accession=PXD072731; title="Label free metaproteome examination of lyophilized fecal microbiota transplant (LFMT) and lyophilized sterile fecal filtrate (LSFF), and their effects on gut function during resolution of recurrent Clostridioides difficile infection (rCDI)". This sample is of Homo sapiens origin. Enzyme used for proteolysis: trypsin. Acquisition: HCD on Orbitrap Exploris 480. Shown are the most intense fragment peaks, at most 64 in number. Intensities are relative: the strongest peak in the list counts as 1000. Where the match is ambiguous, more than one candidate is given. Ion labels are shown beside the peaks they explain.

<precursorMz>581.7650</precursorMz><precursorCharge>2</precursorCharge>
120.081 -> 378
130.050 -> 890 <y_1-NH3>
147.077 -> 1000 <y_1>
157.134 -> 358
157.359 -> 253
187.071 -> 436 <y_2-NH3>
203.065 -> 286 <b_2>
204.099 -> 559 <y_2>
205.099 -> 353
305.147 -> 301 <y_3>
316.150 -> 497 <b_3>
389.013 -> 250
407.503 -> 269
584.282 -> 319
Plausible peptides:
  SDLVNEEATGQ	very high, 99%
Modifications: none
Monoisotopic mass: 1161.5150 Da
Mass error: +0.4 ppm
Share of listed intensity explained: 65%
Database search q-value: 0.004
Order taken from the database: S1-D2, V4-A8